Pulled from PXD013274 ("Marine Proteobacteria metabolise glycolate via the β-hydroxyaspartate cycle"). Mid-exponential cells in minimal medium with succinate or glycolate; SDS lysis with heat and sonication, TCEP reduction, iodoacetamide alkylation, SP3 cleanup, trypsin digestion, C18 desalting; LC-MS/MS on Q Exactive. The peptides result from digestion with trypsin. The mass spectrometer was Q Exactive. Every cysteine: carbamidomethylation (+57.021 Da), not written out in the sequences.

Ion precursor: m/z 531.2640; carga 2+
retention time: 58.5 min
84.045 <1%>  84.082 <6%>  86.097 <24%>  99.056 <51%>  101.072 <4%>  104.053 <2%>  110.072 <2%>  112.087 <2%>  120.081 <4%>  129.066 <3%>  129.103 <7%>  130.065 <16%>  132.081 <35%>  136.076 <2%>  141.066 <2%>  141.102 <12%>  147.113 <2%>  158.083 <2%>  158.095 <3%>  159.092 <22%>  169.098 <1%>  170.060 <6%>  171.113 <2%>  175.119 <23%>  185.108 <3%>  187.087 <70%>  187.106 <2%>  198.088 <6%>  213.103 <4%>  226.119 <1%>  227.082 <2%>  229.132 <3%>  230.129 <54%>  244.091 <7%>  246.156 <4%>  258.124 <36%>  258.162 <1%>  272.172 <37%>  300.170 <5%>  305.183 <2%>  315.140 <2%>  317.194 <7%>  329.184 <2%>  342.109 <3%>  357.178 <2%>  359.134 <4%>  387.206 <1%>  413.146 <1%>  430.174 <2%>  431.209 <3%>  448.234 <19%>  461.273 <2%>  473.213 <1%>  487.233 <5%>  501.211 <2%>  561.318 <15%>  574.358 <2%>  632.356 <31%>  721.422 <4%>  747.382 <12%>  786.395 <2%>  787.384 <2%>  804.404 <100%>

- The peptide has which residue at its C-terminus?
  R, that is, arginine.

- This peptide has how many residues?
  The peptide is 10 residues long.

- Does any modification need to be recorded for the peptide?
  No, none.

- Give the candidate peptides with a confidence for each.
  AWGDAIMAAR
Certainty: 0.99

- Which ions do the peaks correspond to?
  175.119 = y1; 246.156 = y2; 317.194 = y3; 448.234 = y4; 561.318 = y5; 632.356 = y6; 747.382 = y7; 804.404 = y8; 258.124 = b2; 430.174 = b4; 501.211 = b5; 158.095 = y1-NH3; 229.132 = y2-NH3; 300.170 = y3-NH3; 431.209 = y4-NH3; 786.395 = y8-H2O; 787.384 = y8-NH3; 487.233 = y9-NH3²⁺; 230.129 = a2; 473.213 = a5; 244.091 = int. GDA; 357.178 = int. GDAI; 359.134 = int. WGD; 387.206 = int. AIMA; 86.097 = Imm-L/I; 104.053 = Imm-M; 112.087 = Imm-R-NH3; 159.092 = Imm-W

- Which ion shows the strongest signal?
  m/z 804.404 represents y8, namely the last 8 residues (GDAIMAAR), charge 1+.

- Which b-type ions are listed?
  b2, b4 and b5.

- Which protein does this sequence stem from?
  Ancillary SecYEG translocon subunit/Cell division coordinator CpoB TPR domain-containing protein (Pden_2425, A1B4R8), residues 74 to 83.

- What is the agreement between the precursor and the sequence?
  That is an error of +1.0 ppm, since the calculated m/z is 531.2635.